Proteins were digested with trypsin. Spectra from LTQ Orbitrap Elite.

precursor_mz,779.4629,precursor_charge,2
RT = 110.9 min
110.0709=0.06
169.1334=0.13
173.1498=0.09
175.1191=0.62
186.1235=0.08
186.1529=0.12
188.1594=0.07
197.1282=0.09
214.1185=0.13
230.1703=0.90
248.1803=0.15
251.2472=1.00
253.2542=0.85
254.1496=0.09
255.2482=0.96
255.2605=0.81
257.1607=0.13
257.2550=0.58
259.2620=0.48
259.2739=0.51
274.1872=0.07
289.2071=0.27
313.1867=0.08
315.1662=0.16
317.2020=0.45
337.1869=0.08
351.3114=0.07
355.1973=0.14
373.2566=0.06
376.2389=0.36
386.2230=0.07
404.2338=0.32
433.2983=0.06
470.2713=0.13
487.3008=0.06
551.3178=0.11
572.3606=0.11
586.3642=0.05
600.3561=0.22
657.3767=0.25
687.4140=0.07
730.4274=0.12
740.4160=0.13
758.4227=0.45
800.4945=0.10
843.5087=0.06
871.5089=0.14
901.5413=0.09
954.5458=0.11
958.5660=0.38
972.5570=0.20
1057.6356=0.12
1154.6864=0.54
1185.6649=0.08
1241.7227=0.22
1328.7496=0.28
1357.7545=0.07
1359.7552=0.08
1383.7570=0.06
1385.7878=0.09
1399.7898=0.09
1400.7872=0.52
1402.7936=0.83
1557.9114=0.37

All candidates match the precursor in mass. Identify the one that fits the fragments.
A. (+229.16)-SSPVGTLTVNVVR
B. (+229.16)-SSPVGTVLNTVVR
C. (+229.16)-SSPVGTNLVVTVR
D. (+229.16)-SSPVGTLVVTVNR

(+229.16)-SSPVGTLTVNVVR, labeled A. Looking at matched b and y ions, we get 20 for A, 15 for B, 13 for C and 14 for D.

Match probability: 0.99
Interpreted peaks: 175.1191 (y1+) | 274.1872 (y2+) | 373.2566 (y3+) | 487.3008 (y4+) | 586.3642 (y5+) | 687.4140 (y6+) | 800.4945 (y7+) | 901.5413 (y8+) | 958.5660 (y9+) | 1057.6356 (y10+) | 1154.6864 (y11+) | 1241.7227 (y12+) | 317.2020 (b1+) | 404.2338 (b2+) | 600.3561 (b4+) | 657.3767 (b5+) | 758.4227 (b6+) | 871.5089 (b7+) | 972.5570 (b8+) | 1185.6649 (b10+) | 257.1607 (y2-NH3+) | 470.2713 (y4-NH3+) | 386.2230 (b2-H2O+) | 740.4160 (b6-H2O+) | 954.5458 (b8-H2O+) | 289.2071 (a1+) | 376.2389 (a2+) | 572.3606 (a4+) | 730.4274 (a6+) | 843.5087 (a7+) | 1557.9114 (precursor+) | 254.1496 (internal-PVG) | 313.1867 (internal-VNV) | 315.1662 (internal-TVN) | 355.1973 (internal-PVGT) | 230.1703 (cleaved tag)